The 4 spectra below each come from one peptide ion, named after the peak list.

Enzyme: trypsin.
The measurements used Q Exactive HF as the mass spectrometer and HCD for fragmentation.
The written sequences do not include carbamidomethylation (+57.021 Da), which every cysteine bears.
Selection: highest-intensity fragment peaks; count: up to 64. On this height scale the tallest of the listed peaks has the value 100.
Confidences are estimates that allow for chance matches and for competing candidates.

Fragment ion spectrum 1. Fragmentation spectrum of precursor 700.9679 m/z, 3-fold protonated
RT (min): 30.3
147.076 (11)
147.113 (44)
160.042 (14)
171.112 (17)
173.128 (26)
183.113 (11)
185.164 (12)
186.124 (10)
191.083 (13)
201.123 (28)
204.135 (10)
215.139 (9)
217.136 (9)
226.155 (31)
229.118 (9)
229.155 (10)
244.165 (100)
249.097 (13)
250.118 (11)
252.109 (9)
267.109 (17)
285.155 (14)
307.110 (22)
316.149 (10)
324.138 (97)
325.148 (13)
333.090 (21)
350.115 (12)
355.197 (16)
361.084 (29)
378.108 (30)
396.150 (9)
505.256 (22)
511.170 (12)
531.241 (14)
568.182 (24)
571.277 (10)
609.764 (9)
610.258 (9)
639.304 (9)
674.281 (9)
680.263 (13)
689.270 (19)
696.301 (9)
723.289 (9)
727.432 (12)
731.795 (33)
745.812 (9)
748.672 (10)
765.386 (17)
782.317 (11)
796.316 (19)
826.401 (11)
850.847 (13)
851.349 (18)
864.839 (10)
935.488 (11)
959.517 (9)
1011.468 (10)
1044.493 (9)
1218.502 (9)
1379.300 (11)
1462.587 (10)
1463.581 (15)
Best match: GLNYYLPMVEEDEHEPK and a calcium ion in place of two protons (+37.947 Da), position not fixed by the fragments [probable, 90%]
Neutral mass: 2099.882 Da
Fragment ions: y1 at 147.113, b2 at 171.112, y2-H2O at 226.155, y2 at 244.165, b3 at 285.155, y3-H2O at 355.197, EHE internal at 396.150, y5 at 639.304, y11-H2O++ at 680.263, y11++ at 689.270, y12++ at 745.812, b14++ at 864.839, b10 at 1218.502, b12 at 1462.587, b12 M+1 at 1463.581

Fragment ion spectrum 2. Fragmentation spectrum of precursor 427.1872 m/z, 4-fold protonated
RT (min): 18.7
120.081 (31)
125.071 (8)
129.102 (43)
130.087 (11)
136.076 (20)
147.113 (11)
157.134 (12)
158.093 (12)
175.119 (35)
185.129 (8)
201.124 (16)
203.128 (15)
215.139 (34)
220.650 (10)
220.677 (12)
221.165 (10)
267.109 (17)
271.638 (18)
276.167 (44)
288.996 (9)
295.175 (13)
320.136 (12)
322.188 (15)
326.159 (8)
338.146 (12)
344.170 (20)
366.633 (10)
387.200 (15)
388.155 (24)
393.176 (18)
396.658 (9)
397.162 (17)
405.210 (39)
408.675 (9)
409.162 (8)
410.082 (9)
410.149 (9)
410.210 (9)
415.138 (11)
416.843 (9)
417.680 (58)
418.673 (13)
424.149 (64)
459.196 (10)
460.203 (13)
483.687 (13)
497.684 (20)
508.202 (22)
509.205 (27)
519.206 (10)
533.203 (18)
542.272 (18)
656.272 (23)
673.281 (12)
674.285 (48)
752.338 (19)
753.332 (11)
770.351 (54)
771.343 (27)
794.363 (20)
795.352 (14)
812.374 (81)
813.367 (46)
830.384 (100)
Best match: HEALENDFAVHETR and a calcium ion in place of two protons (+37.947 Da), position not fixed by the fragments [probable, 90%]
Neutral mass: 1704.720 Da
Fragment ions: imm. F at 120.081, y1-NH3 at 158.093, y1 at 175.119, b2 at 267.109, y4++ at 271.638, y2 at 276.167, b3-H2O at 320.136, b3 at 338.146, b6++ at 366.633, y3-H2O at 387.200, y3 at 405.210, b7++ at 424.149, b8++ at 497.684, b9++ at 533.203, y4 at 542.272

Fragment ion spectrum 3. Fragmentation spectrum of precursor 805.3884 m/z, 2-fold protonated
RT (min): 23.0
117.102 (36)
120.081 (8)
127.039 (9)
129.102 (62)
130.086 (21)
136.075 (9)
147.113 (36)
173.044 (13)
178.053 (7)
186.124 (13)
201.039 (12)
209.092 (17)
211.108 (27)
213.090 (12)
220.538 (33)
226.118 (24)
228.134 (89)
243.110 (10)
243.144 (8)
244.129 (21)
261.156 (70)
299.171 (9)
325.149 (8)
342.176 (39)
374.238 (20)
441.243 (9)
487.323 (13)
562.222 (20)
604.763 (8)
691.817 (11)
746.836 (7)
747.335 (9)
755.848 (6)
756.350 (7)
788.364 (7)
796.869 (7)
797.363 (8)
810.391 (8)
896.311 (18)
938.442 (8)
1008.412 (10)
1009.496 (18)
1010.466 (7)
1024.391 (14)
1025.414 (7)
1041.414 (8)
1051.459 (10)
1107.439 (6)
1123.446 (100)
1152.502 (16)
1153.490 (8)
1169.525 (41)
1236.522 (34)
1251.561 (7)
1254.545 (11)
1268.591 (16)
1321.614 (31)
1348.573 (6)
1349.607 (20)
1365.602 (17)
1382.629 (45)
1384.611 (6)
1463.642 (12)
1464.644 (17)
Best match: VQNVCAQGEDILNK and a sodium ion in place of a proton (+21.982 Da), position not fixed by the fragments [probable, 90%]
Neutral mass: 1608.762 Da
Fragment ions: y1-H2O at 129.102, y1-NH3 at 130.086, y1 at 147.113, b2-NH3 at 211.108, b2 at 228.134, QN internal at 243.110, y2-H2O at 243.144, y2-NH3 at 244.129, y2 at 261.156, b3-NH3 at 325.149, b3 at 342.176, y3 at 374.238, b4 at 441.243, y4 at 487.323, y12++ at 691.817, y13-H2O++ at 746.836, y13-NH3++ at 747.335, y13++ at 755.848, y13++ M+1 at 756.350, p-NH3++ at 796.869, y7 at 810.391, y8 at 938.442, y9 at 1009.496, b10 at 1123.446, y10-NH3 at 1152.502, y10 at 1169.525, b11 at 1236.522, y11-NH3 at 1251.561, y11 at 1268.591, a12 at 1321.614, b12 at 1349.607, y12-NH3 at 1365.602, y12 at 1382.629, b13 at 1463.642, b13 M+1 at 1464.644

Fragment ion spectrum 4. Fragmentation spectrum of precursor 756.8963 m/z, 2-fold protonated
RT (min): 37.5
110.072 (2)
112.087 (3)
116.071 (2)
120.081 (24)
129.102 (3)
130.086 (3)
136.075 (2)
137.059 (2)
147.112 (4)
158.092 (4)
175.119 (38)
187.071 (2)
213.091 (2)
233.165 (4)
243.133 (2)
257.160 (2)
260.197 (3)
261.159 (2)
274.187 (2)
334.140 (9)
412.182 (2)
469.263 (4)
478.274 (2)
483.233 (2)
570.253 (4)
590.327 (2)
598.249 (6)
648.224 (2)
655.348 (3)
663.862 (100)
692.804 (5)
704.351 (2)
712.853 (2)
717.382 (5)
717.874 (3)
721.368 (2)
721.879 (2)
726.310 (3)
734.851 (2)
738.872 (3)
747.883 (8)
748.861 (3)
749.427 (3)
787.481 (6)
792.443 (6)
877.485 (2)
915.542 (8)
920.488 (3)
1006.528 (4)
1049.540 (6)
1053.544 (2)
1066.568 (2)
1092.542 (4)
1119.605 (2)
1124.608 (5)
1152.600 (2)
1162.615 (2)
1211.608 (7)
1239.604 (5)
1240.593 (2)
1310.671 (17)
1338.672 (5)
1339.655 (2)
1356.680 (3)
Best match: ADFLEQPVLGFVR and a sodium ion in place of a proton (+21.982 Da), position not fixed by the fragments [probable, 90%]
Neutral mass: 1511.778 Da
Fragment ions: imm. R-NH3 at 112.087, imm. F at 120.081, y1-NH3 at 158.092, y1 at 175.119, b2 at 187.071, FL-CO internal at 233.165, y2-NH3 at 257.160, FL internal at 261.159, y2 at 274.187, b3 at 334.140, FLE(+21.98) internal at 412.182, y4 at 478.274, a5 at 570.253, y10++ at 590.327, b5 at 598.249, y11-NH3++ at 655.348, y11++ at 663.862, y12++ at 721.368, b6 at 726.310, p-H2O++ at 747.883, y7 at 787.481, y8 at 915.542, y9-NH3 at 1049.540, y9 at 1066.568, b10 at 1092.542, y10-NH3 at 1162.615, a11 at 1211.608, b11 at 1239.604, a12 at 1310.671, b12 at 1338.672